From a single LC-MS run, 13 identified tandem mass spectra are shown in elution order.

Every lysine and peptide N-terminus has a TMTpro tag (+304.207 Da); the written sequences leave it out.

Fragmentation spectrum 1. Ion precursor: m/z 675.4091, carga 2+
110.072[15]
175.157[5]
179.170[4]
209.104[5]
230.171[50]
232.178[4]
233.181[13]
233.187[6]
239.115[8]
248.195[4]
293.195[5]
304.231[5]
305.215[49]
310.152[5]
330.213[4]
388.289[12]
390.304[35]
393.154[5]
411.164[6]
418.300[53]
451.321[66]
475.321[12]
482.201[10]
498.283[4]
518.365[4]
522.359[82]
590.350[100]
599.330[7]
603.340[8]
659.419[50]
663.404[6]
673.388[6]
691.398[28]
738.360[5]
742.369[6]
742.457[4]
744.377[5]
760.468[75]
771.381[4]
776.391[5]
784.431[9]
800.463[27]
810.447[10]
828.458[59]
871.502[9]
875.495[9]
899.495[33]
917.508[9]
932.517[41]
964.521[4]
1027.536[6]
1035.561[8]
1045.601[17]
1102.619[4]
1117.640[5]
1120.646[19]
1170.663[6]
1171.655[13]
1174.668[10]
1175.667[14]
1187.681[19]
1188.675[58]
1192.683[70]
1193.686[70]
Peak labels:
- 590.350: b3
- 522.359: y2
- 760.468: y4
- 451.321: y1
- 828.458: b5
- 418.300: b1
- 659.419: y3
- 305.215: cleaved tag
- 932.517: y6
- 390.304: a1
- 899.495: b6
- 691.398: b4
- 800.463: a5
- 110.072: imm(H)
- 475.321: b2
- 810.447: b5-H2O
- 875.495: y5
- 871.502: a6
- 239.115: TH internal
- 673.388: b4-H2O
- 411.164: GDTH internal
- 663.404: a4
- 209.104: HA internal
- 310.152: THA internal
- 742.457: y4-H2O
Putative peptide: IGDTHAK
Assignment confidence: very high
Modified residues: only the fixed ones; Species: Mus musculus

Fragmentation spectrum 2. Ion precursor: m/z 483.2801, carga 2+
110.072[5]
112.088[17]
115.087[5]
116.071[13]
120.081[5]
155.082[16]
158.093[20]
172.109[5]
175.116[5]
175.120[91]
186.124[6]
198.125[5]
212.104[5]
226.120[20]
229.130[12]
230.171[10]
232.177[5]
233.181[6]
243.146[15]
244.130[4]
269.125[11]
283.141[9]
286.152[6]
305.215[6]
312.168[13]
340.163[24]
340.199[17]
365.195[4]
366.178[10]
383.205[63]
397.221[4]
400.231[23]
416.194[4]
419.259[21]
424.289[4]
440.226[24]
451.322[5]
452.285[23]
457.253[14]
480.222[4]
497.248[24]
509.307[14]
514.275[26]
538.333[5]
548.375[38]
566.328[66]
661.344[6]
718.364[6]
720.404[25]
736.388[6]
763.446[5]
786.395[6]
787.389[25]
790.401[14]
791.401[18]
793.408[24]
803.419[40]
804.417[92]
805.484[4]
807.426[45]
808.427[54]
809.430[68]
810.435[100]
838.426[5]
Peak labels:
- 175.120: y1
- 566.328: b3
- 383.205: y4-NH3
- 514.275: y6
- 720.404: b5
- 440.226: y5-NH3
- 497.248: y6-NH3
- 400.231: y4
- 452.285: b1
- 226.120: PGA internal
- 158.093: y1-NH3
- 112.088: imm(R-NH3)
- 509.307: b2
- 457.253: y5
- 229.130: y5²⁺
- 269.125: GGPG internal
- 283.141: GPGA internal
- 286.152: y3-NH3
- 305.215: cleaved tag
- 538.333: a3
- 120.081: imm(F)
- 212.104: GGP internal
- 424.289: a1
Putative peptide: FGGPGAR
Assignment confidence: very high
Modified residues: only the fixed ones; Species: Mus musculus

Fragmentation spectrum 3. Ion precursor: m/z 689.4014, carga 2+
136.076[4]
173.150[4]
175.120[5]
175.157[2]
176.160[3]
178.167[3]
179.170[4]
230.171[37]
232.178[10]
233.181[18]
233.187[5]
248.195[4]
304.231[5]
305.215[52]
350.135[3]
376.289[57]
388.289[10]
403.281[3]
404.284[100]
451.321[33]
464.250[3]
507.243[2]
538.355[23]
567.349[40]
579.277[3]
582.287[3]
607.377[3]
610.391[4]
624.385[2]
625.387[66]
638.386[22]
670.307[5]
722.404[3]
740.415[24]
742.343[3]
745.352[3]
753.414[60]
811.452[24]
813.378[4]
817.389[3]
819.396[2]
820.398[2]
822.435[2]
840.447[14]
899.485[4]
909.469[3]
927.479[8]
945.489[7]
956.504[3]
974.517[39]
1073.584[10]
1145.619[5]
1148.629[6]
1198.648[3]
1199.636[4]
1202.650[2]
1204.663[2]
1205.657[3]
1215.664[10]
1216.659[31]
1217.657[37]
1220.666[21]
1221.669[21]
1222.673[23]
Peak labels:
- 404.284: b1
- 625.387: y3
- 753.414: b4
- 376.289: a1
- 305.215: cleaved tag
- 567.349: b2
- 974.517: y6
- 451.321: y1
- 811.452: y5
- 740.415: y4
- 538.355: y2
- 638.386: b3
- 840.447: b5
- 927.479: b6
- 610.391: a3
- 899.485: a6
- 136.076: imm(Y)
- 350.135: YAD internal
- 909.469: b6-H2O
- 607.377: y3-H2O
- 956.504: y6-H2O
- 722.404: y4-H2O
- 822.435: b5-H2O
Putative peptide: VYADSSK
Assignment confidence: very high
Modified residues: only the fixed ones; Species: Mus musculus

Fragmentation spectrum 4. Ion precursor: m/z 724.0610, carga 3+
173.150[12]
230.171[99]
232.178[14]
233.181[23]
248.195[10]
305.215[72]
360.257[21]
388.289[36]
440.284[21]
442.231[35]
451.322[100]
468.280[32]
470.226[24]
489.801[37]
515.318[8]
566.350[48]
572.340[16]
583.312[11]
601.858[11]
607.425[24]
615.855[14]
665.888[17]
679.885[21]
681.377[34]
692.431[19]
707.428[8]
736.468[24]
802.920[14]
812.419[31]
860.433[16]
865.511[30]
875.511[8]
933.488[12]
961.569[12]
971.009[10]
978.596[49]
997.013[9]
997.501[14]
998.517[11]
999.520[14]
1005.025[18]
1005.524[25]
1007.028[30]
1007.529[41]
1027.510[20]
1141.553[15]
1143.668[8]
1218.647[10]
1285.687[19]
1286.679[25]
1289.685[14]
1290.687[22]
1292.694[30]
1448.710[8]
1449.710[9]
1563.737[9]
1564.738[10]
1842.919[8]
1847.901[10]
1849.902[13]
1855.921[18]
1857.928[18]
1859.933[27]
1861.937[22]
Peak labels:
- 451.322: y1
- 305.215: cleaved tag
- 566.350: y2
- 681.377: y3
- 468.280: b1
- 812.419: y4
- 440.284: a1
- 679.885: b6²⁺
- 1027.510: y6
- 860.433: b9²⁺
- 572.340: b4²⁺
- 1141.553: y7
- 615.855: b5²⁺
- 802.920: b8²⁺
- 515.318: b3²⁺
- 1143.668: b4
Putative peptide: YKENSQMDDK
Assignment confidence: very high
Modified residues: only the fixed ones; Species: Mus musculus

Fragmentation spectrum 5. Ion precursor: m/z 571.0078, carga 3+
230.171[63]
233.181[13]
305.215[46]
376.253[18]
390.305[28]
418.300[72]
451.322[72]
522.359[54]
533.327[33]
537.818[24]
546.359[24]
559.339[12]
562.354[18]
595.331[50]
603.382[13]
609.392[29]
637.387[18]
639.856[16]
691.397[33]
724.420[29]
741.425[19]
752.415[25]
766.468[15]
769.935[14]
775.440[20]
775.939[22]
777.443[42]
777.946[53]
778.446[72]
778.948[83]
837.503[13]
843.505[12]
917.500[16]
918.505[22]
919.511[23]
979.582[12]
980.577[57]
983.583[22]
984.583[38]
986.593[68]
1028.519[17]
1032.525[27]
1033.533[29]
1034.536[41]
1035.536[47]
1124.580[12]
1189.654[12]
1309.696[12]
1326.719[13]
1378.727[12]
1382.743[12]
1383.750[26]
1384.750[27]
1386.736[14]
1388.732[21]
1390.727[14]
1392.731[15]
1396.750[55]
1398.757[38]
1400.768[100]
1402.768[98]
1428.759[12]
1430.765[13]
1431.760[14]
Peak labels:
- 451.322: y1
- 418.300: b1
- 522.359: y2
- 595.331: b8²⁺
- 305.215: cleaved tag
- 390.305: a1
- 752.415: y4
- 546.359: b2
- 537.818: b7²⁺
- 637.387: y3
- 603.382: b3
- 1189.654: b8
- 843.505: b5-NH3
Putative peptide: LQGTRVDDAK
Assignment confidence: very high
Modified residues: only the fixed ones; Species: Mus musculus

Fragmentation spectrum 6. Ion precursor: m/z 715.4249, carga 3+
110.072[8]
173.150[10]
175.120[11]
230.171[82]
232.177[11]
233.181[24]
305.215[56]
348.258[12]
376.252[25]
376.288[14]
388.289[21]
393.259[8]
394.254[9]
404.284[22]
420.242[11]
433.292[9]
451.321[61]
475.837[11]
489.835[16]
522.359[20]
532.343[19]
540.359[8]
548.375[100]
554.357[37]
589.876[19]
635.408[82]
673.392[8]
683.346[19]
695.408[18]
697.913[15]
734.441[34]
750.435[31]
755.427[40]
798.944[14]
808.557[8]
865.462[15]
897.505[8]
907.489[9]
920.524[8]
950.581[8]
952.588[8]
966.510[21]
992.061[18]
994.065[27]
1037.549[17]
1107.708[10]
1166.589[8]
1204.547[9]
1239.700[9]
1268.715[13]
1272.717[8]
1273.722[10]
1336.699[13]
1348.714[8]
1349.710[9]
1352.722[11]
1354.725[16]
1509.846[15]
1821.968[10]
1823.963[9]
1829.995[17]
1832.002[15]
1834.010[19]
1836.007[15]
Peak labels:
- 548.375: y2
- 635.408: y3
- 451.321: y1
- 305.215: cleaved tag
- 755.427: b9²⁺
- 554.357: b5²⁺
- 750.435: y4
- 376.252: b1
- 966.510: y6
- 589.876: b6²⁺
- 1037.549: y7
- 489.835: b4²⁺
- 865.462: y5
- 697.913: b8²⁺
- 1509.846: b9
- 798.944: b10²⁺
- 1336.699: y10
- 348.258: a1
- 1107.708: b5
- 433.292: b3²⁺
- 1166.589: y8
- 808.557: b2
Putative peptide: AKGLEATDDSPK
Assignment confidence: very high
Modified residues: only the fixed ones; Species: Mus musculus

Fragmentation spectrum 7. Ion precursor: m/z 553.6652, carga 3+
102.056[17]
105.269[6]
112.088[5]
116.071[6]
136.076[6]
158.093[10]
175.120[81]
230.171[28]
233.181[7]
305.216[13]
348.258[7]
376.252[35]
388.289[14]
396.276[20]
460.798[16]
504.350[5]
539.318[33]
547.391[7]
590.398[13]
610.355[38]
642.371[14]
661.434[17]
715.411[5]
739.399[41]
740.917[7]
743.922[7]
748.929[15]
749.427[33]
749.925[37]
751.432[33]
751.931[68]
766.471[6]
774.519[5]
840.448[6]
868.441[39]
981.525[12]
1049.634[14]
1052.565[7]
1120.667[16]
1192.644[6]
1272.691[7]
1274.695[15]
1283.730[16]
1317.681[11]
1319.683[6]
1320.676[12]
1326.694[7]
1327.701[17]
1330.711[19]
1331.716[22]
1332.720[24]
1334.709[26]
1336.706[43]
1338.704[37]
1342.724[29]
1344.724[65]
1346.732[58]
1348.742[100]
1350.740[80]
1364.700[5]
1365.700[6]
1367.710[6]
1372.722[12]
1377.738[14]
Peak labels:
- 175.120: y1
- 739.399: b4
- 868.441: b5
- 610.355: b3
- 376.252: b1
- 539.318: b2
- 396.276: y4²⁺
- 661.434: y3-NH3
- 102.056: imm(E)
- 1283.730: y8
- 460.798: y5²⁺
- 1120.667: y7
- 1049.634: y6
- 642.371: y8²⁺
- 305.216: cleaved tag
- 590.398: y2-NH3
- 981.525: b6
- 158.093: y1-NH3
- 1052.565: b7
- 348.258: a1
- 840.448: a5
- 136.076: imm(Y)
- 774.519: y4-NH3
- 112.088: imm(R-NH3)
Putative peptide: AYAEELAKR
Assignment confidence: very high
Modified residues: only the fixed ones

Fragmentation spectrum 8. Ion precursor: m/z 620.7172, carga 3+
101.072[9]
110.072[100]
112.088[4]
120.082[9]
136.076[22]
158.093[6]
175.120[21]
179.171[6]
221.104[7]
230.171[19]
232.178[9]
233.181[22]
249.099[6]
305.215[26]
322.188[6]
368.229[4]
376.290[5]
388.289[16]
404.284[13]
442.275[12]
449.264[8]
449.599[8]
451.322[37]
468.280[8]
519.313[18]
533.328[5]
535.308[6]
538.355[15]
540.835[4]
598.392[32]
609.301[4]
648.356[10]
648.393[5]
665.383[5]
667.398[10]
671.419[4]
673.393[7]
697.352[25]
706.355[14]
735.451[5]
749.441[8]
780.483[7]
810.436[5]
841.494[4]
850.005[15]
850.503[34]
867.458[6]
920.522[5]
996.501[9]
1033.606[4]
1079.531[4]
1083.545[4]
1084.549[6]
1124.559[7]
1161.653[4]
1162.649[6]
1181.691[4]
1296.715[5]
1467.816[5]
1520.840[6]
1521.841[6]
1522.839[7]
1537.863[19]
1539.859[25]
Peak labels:
- 451.322: y1
- 305.215: cleaved tag
- 519.313: b2
- 538.355: y2
- 404.284: b1
- 648.356: b3
- 667.398: y3
- 780.483: y4
- 376.290: a1
- 540.835: b4²⁺
- 671.419: y6²⁺
Putative peptide: VDEKLESK
Assignment confidence: very high
Modified residues: only the fixed ones; Species: Mus musculus

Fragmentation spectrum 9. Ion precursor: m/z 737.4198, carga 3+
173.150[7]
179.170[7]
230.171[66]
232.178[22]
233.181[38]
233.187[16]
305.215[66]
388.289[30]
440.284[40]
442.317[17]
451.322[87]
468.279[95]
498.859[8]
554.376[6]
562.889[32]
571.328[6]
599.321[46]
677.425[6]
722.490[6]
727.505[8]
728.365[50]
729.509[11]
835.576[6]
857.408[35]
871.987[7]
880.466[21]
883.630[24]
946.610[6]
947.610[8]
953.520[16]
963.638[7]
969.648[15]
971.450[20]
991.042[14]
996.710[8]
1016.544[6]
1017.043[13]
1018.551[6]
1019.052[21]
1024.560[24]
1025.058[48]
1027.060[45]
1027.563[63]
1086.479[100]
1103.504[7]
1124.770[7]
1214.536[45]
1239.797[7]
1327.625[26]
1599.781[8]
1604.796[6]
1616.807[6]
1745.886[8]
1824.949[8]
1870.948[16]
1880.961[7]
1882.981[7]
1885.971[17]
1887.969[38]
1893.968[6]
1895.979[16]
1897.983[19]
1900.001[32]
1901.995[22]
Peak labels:
- 1086.479: b6
- 468.279: b1
- 451.322: y1
- 305.215: cleaved tag
- 728.365: b3
- 599.321: b2
- 1214.536: b7
- 440.284: a1
- 857.408: b4
- 562.889: y4²⁺
- 1327.625: b8
- 883.630: y2
- 880.466: b9²⁺
- 971.450: b5
- 442.317: y2²⁺
- 498.859: y3²⁺
- 996.710: y3
- 1239.797: y5
- 871.987: y9²⁺
- 1124.770: y4
- 554.376: y4-NH3²⁺
- 677.425: y6²⁺
- 571.328: a2
Putative peptide: YMEENDQLKK
Assignment confidence: very high
Modified residues: only the fixed ones; Species: Mus musculus

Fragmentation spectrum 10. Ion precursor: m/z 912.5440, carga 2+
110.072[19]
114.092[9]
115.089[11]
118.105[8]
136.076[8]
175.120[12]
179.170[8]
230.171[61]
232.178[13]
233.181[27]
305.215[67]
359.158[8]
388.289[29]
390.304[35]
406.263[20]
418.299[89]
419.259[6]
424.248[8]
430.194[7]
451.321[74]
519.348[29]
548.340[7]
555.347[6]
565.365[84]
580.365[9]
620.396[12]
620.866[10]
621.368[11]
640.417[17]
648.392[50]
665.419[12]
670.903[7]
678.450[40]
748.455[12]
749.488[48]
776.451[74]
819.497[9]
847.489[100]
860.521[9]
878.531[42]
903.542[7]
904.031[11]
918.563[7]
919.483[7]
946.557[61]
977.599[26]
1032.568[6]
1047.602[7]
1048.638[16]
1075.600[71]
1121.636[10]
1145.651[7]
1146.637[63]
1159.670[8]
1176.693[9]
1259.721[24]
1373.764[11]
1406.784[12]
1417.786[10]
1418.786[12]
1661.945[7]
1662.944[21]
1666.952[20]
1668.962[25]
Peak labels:
- 847.489: b5
- 418.299: b1
- 565.365: y2
- 451.321: y1
- 776.451: b4
- 1075.600: b7
- 305.215: cleaved tag
- 1146.637: b8
- 946.557: b6
- 648.392: b3
- 749.488: y4
- 878.531: y5
- 678.450: y3
- 390.304: a1
- 519.348: b2
- 977.599: y6
- 1259.721: b9
- 1048.638: y7
- 748.455: a4
- 1406.784: y10
- 620.396: a3
- 1373.764: b10
- 904.031: parent-NH3²⁺
- 1176.693: y8
- 860.521: y5-H2O
- 819.497: a5
- 1159.670: y8-NH3
- 359.158: TEQ internal
- 430.194: TEQA internal
- 1047.602: a7
- 918.563: a6
- 548.340: y2-NH3
- 903.542: parent-H2O²⁺
Putative peptide: LTEQAVEAINK
Assignment confidence: very high
Modified residues: only the fixed ones; Species: Mus musculus

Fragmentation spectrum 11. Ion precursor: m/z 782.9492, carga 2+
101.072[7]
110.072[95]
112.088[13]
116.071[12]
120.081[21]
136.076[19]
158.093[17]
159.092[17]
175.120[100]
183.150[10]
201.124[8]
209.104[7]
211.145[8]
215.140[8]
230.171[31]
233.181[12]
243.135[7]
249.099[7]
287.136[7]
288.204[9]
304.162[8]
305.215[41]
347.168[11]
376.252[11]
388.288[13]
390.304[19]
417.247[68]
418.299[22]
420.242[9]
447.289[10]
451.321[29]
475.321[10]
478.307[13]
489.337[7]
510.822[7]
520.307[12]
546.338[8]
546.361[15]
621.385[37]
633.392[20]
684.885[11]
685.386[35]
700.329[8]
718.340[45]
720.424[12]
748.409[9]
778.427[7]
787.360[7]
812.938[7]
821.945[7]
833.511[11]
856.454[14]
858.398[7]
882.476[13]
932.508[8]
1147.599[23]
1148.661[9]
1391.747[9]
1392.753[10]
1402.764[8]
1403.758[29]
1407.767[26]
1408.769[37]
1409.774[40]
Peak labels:
- 175.120: y1
- 417.247: y3
- 305.215: cleaved tag
- 1147.599: y11
- 418.299: b1
- 633.392: b4
- 390.304: a1
- 158.093: y1-NH3
- 546.361: b3
- 112.088: imm(R-NH3)
- 720.424: b5
- 833.511: b6
- 475.321: b2
- 1148.661: b9
- 932.508: y8
- 304.162: y2
- 287.136: y2-NH3
Putative peptide: IGASSLLSDIER
Assignment confidence: very high
Modified residues: only the fixed ones; Species: Mus musculus

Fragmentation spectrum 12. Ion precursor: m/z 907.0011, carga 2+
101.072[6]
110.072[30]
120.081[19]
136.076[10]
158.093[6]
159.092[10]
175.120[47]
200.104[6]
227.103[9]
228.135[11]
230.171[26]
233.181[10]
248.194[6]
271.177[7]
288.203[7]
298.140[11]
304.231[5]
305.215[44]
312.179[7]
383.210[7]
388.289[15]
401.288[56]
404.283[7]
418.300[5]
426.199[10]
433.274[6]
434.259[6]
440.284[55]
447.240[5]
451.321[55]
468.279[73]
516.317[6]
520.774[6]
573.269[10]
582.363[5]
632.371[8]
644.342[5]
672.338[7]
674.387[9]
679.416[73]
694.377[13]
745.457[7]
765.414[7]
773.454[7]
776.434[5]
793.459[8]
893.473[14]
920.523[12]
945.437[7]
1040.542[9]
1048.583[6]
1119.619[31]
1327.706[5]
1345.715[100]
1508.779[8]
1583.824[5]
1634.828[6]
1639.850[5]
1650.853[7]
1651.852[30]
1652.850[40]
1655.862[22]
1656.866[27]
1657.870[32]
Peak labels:
- 1345.715: y12
- 468.279: b1
- 401.288: y3
- 440.284: a1
- 175.120: y1
- 305.215: cleaved tag
- 1119.619: y10
- 120.081: imm(F)
- 893.473: b5
- 694.377: b3
- 920.523: y8
- 298.140: PEA internal
- 136.076: imm(Y)
- 573.269: PEAQF internal
- 426.199: PEAQ internal
- 227.103: PE internal
- 674.387: y6
- 1040.542: b6
- 765.414: b4
- 773.454: y7
- 271.177: y2-NH3
- 288.203: y2
- 672.338: PEAQFV internal
- 1048.583: y9
- 101.072: imm(Q)
- 516.317: y4
- 200.104: AQ internal
- 158.093: y1-NH3
- 1327.706: y12-H2O
Putative peptide: YPEAQFVASDILR
Assignment confidence: very high
Modified residues: only the fixed ones; Species: Mus musculus

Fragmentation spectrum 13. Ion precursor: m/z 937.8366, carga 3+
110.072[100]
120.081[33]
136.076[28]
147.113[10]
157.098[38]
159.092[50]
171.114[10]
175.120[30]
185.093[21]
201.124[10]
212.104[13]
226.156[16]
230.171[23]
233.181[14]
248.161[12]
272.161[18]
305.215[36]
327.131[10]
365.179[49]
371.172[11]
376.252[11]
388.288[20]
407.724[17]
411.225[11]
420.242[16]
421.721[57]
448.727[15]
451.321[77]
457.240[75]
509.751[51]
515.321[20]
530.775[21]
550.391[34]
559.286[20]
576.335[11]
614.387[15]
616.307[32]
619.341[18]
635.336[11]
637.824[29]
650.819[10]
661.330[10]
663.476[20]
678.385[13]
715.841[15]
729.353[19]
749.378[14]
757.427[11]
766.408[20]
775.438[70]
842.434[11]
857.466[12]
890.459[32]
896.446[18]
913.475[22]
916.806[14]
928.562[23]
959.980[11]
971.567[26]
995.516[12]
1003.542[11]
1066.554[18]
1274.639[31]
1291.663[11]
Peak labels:
- 110.072: imm(H)
- 451.321: y1
- 457.240: b6²⁺
- 421.721: b5²⁺
- 365.179: b4²⁺
- 305.215: cleaved tag
- 550.391: y2
- 120.081: imm(F)
- 1274.639: b9
- 637.824: b9²⁺
- 913.475: b6
- 530.775: b7²⁺
- 663.476: y3
- 729.353: b4
- 420.242: b1
- 842.434: b5
- 411.225: VDVP internal
- 327.131: PND internal
Putative peptide: DHGDLAFVDVPNDSSFQIVK
Assignment confidence: high
Modified residues: only the fixed ones; Species: Mus musculus

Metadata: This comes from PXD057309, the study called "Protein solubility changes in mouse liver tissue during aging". The sample analysed here came from Mus musculus. Experimental condition: run type: fraction series; material: liver; fraction: 40. Proteolysis was carried out with trypsin. For these measurements the instrument was Orbitrap Exploris 480 and fragmentation was done by HCD.